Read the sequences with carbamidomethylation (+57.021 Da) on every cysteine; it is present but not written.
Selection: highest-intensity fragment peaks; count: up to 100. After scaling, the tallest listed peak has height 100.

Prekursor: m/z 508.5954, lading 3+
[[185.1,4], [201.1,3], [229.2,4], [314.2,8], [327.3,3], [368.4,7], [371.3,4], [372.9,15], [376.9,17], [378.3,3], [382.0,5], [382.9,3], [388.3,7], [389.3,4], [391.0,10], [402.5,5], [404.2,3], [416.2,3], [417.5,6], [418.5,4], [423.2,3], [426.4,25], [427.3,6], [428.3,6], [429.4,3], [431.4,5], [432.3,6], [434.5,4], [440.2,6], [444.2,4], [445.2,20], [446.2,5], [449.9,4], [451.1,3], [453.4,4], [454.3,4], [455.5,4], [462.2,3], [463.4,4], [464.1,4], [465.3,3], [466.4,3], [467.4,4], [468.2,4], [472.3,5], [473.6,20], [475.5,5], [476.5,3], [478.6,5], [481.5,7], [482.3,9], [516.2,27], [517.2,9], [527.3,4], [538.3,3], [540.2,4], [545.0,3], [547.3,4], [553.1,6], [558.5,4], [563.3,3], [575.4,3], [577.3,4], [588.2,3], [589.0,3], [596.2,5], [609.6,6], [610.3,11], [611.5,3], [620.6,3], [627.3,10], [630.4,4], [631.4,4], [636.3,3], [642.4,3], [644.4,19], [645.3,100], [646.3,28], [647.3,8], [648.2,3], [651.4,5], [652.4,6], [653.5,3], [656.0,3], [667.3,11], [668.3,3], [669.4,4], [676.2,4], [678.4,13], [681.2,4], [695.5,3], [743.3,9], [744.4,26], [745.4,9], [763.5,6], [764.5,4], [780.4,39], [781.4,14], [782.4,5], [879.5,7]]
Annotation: 645.3 = y5, 780.4 = b7, 646.3 = y5 isotope, 516.2 = y4, 744.4 = y6, 445.2 = y3, 372.9 = y6++, 781.4 = b7 isotope, 667.3 = b6, 627.3 = y5-H2O, 391.0 = b7++, 745.4 = y6 isotope, 517.2 = y4 isotope, 314.2 = y2, 879.5 = b8, 446.2 = y3 isotope, 185.1 = y1, 668.3 = b6 isotope
Leading candidate: VK[+8.0142]EGMNIVEAMER[+10.0083] (almost certain, 99%)
Modifications: a heavy SILAC label on K2 and a heavy SILAC label on R13; Molecular formula: C50[13C]12H108N12[15N]6O21S2; Monoisotopic mass: 1522.7603 Da; Precursor error: +2.7 ppm; Bond coverage: 7 of 12; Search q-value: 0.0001; Taxon: Homo sapiens; Order not fixed by the main ion series: V1-N6

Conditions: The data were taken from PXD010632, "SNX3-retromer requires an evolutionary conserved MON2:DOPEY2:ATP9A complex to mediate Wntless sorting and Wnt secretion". Source species: Homo sapiens. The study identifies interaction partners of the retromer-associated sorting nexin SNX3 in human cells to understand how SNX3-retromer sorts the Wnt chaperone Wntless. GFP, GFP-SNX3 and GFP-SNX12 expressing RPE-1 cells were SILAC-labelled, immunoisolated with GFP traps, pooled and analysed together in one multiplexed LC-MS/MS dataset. Sample details: strain: RPE-1; material: cell lysate; extract: GFP nanotrap immunoprecipitation; silac channels: GFP (light), GFP-SNX3 (medium), GFP-SNX12 (heavy). Proteolytic enzyme: trypsin. Spectra from LTQ Orbitrap Velos, fragmentation method CID. MS2 resolution: low (0.5 m/z tolerance).